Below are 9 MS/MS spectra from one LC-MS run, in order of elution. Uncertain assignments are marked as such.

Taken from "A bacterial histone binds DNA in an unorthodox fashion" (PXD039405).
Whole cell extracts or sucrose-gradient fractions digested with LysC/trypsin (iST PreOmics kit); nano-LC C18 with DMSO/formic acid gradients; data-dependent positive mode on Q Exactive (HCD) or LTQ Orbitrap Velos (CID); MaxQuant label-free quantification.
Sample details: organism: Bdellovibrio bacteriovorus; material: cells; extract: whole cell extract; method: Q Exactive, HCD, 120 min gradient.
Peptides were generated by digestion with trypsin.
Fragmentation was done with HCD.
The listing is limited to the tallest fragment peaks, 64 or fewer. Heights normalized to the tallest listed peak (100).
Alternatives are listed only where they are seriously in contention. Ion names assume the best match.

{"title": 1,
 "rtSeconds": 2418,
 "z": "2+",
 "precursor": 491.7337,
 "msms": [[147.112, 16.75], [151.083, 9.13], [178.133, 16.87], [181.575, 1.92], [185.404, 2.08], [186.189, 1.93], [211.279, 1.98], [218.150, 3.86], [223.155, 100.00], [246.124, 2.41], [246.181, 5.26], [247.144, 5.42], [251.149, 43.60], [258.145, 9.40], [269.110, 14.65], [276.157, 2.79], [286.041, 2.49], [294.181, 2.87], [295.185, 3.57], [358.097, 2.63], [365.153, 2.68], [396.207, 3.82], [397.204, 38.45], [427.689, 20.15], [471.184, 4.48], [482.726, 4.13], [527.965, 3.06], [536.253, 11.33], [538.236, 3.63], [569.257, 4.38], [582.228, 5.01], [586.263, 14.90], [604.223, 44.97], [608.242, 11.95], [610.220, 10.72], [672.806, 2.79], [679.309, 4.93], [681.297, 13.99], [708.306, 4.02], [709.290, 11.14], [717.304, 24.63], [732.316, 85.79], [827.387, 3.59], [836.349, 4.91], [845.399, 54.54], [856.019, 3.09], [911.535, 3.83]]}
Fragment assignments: y1 at 147.112, a2 at 223.155, b2 at 251.149, y3 at 397.204, prec-H2O 2+ at 482.726, y5 at 569.257, b5 at 586.263, y6 at 732.316, y7-H2O at 827.387, b7 at 836.349, y7 at 845.399
Ranking:
1. HIYGDVEK and a sodium ion in place of a proton (+21.982 Da), position not fixed by the fragments, 90%
Precursor neutral mass: 981.453 Da

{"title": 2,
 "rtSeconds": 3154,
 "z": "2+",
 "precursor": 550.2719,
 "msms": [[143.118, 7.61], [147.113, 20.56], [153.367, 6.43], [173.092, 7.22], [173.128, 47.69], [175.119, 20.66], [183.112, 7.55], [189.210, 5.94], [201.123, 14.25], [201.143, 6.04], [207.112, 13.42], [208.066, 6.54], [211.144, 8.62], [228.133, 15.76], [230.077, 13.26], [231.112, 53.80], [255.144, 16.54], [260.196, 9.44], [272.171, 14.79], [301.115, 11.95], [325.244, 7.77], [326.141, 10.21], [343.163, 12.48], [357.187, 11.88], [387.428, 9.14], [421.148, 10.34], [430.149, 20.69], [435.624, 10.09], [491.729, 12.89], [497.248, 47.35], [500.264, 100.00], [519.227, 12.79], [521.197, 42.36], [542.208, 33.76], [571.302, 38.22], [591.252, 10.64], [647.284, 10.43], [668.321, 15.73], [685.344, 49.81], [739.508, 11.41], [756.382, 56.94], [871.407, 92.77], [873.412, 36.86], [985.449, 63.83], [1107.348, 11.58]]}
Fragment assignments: y1 at 175.119, b2 at 228.133, internal-ND at 230.077, y2-NH3 at 255.144, y2 at 272.171, internal-NDA at 301.115, b3 at 343.163, y4 at 500.264, y5 at 571.302, y6-NH3 at 668.321, y6 at 685.344, y7 at 756.382, y8 at 871.407, y9 at 985.449
Ranking:
1. INDANAPMPR isolated at M+1, 99%
Monoisotopic mass: 1097.5288 Da | Backbone bonds with an ion: 8 of 9 | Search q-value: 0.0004 | Precursor neutral mass: 1098.529 Da (M+1 peak)

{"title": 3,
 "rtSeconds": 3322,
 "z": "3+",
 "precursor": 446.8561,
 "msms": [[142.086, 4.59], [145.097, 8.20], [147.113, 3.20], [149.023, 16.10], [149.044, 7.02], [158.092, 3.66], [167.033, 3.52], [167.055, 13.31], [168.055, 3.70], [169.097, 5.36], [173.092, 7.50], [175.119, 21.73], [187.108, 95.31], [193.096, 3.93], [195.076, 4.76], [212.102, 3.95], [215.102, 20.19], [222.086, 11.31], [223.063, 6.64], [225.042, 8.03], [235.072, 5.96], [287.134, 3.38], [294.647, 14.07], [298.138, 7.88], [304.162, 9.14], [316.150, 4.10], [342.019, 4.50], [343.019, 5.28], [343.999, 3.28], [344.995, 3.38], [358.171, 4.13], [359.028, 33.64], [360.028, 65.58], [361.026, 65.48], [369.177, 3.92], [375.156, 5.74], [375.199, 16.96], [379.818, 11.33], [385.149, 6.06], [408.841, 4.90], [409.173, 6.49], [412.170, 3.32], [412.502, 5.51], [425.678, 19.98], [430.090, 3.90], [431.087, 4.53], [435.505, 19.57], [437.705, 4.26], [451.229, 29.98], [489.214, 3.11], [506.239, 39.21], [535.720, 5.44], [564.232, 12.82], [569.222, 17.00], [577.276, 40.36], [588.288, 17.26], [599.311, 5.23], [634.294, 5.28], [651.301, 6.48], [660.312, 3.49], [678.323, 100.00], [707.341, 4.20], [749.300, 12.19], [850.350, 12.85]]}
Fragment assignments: nothing assigned
Ranking: no confident match
Precursor neutral mass: 1337.546 Da

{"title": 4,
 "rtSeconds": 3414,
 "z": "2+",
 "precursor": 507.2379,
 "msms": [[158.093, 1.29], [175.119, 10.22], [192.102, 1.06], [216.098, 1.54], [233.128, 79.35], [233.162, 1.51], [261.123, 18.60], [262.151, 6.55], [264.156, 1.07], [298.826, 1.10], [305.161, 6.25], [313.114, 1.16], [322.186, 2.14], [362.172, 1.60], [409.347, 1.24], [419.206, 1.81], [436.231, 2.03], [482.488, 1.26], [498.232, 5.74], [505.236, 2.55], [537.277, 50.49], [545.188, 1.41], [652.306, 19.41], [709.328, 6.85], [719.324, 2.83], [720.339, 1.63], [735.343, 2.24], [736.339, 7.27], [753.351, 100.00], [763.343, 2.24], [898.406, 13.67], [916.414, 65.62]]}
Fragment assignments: y1-NH3 at 158.093, y1 at 175.119, internal-TN at 216.098, a2 at 233.128, b2 at 261.123, y2-NH3 at 305.161, y2 at 322.186, b3 at 362.172, y3-NH3 at 419.206, y3 at 436.231, prec-H2O 2+ at 498.232, y4 at 537.277, y5 at 652.306, y6-H2O at 735.343, y6 at 753.351, y7-H2O at 898.406, y7 at 916.414
Ranking:
1. PYTDTNFR, 99%
Monoisotopic mass: 1012.4614 Da | Backbone bonds with an ion: 7 of 7 | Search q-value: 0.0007 | Precursor neutral mass: 1012.461 Da

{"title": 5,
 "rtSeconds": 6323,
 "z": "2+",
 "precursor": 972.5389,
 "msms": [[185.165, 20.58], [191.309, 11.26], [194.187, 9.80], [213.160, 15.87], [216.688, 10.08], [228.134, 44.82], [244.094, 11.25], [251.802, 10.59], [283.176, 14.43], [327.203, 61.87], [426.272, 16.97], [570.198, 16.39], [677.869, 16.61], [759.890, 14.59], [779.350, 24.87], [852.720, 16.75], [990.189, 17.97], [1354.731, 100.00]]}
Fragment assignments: b2 at 228.134, internal-PGK at 283.176, b3 at 327.203, b4 at 426.272, y12 2+ at 677.869, y12 at 1354.731
Ranking:
1. INVVYPGKGEELEILNR isolated at M+1, 90%
Monoisotopic mass: 1942.0524 Da | Backbone bonds with an ion: 4 of 16 | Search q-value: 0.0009 | Precursor neutral mass: 1943.063 Da (M+1 peak)

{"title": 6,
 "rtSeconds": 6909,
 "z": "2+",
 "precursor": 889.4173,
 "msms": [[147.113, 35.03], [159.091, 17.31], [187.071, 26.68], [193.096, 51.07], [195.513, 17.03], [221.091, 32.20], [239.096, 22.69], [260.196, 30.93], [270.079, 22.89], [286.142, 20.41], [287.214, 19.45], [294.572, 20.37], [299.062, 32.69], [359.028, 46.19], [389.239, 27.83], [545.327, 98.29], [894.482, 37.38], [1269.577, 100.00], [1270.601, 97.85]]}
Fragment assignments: y1 at 147.113, imm. W at 159.091, a2 at 193.096, b2 at 221.091, y2 at 260.196, y3 at 389.239, y5 at 545.327
Ranking:
1. GYSSIC(cam)SQWYGVEIK isolated at M+1, 99%
Monoisotopic mass: 1775.8189 Da | Backbone bonds with an ion: 5 of 14 | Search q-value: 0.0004 | Precursor neutral mass: 1776.820 Da (M+1 peak)

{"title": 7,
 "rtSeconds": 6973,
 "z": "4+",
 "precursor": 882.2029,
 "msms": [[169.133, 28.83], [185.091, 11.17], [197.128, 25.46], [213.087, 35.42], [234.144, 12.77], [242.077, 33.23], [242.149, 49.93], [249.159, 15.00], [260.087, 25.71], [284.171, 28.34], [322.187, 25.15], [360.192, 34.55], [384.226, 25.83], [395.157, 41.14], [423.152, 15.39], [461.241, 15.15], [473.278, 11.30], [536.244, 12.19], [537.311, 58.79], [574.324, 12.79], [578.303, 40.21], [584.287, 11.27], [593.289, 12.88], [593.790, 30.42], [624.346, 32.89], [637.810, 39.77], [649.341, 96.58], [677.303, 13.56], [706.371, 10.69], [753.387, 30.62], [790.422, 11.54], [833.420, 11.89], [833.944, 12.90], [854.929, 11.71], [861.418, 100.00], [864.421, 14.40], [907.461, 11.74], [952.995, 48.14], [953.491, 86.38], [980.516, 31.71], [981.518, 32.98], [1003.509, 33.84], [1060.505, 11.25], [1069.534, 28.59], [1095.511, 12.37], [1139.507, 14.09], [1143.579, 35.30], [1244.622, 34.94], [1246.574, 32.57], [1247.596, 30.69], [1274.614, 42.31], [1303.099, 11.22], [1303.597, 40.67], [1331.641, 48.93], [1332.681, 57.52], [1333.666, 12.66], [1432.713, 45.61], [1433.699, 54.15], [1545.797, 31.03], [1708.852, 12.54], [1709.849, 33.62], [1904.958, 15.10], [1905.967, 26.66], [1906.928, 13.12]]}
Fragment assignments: internal-PV-CO at 169.133, internal-PS at 185.091, internal-PV at 197.128, internal-PD at 213.087, internal-GAI at 242.149, y2 at 284.171, b3 at 322.187, internal-PVY at 360.192, internal-TPVY at 461.241, internal-PVYL at 473.278, y5 at 537.311, internal-PVYLT at 574.324, b6 at 578.303, b13-H2O 2+ at 593.289, b13-H2O 2+ 13C at 593.790, y6 at 624.346, b14 2+ at 637.810, b7 at 649.341, y7 at 753.387, a9 at 833.420, y15 2+ at 854.929, b9 at 861.418, y8-NH3 at 864.421, y17 2+ at 952.995, y17 2+ 13C at 953.491, y9 at 980.516, y9 13C at 981.518, y18 2+ at 1003.509, y10 at 1143.579, y11 at 1244.622, b14 at 1274.614, y12 at 1331.641, y13 at 1432.713, y14 at 1545.797, y15 at 1708.852, y15 13C at 1709.849, y17 at 1904.958, y17 13C at 1905.967
Ranking:
1. AIHAGQAPDPSTGAIMTPVYLTSTYVQESPGVHK isolated at M+2, 90%
Monoisotopic mass: 3522.7453 Da | Backbone bonds with an ion: 18 of 33 | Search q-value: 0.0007 | Precursor neutral mass: 3524.782 Da (M+2 peak)

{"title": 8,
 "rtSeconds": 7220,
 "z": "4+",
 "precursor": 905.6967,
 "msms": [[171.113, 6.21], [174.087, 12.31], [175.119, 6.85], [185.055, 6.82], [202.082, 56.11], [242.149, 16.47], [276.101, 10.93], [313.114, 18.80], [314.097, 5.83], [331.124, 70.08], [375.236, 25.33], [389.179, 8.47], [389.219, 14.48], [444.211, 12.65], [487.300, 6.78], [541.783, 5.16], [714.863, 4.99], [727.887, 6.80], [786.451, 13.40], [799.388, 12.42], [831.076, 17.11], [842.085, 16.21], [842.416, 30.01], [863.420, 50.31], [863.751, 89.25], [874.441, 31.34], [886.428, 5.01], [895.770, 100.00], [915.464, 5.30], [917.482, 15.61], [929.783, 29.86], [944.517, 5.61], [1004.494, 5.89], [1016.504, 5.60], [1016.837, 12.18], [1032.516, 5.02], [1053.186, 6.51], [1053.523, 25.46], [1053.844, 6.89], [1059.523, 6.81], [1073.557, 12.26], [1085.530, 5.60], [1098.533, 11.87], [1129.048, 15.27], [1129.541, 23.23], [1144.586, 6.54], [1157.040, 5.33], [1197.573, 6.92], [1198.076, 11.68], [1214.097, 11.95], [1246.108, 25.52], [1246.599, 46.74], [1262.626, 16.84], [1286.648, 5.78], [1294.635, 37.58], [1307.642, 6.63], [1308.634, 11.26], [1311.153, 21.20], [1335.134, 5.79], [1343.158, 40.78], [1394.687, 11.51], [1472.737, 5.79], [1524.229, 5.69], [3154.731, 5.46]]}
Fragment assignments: a2 at 174.087, y1 at 175.119, b2-NH3 at 185.055, b2 at 202.082, internal-IQ at 242.149, b3-H2O at 313.114, b3-NH3 at 314.097, b3 at 331.124, y3 at 375.236, internal-IQF at 389.219, b4 at 444.211, y13 2+ at 727.887, y21 3+ at 831.076, y22 3+ at 863.420, y22 3+ 13C at 863.751, y23 3+ at 895.770, b8-H2O at 915.464, y18 2+ at 1085.530, y19 2+ at 1129.048, y19 2+ 13C at 1129.541, y20 2+ at 1197.573, y20 2+ 13C at 1198.076, y21-CH4SO 2+ at 1214.097, y21 2+ at 1246.108, y21 2+ 13C at 1246.599, y22-CH4SO 2+ at 1262.626, y22 2+ at 1294.635, y23-CH4SO 2+ at 1311.153, y23 2+ at 1343.158
Ranking:
1. NSEIQFLTPPPHSYYEM(ox)IPERVPGVTEDISR isolated at M+2, 90%
Monoisotopic mass: 3616.7508 Da | Backbone bonds with an ion: 12 of 30 | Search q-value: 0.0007 | Precursor neutral mass: 3618.758 Da (M+2 peak)

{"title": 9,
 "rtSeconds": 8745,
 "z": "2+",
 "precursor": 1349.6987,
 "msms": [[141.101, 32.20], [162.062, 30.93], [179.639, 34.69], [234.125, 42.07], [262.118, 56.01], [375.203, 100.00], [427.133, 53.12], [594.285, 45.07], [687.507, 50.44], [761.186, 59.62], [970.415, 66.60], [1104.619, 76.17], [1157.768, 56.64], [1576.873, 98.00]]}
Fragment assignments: a2 at 234.125, b2 at 262.118, b3 at 375.203, y10 at 1104.619, y14 at 1576.873
Ranking:
1. NFLIADEGFN(deam)PYLVVLATTEETLK, 55%
2. NFLIADEGFNPYLVVLATTEETLK isolated at M+1, 5%
3. something else, 40%
Precursor neutral mass: 2697.383 Da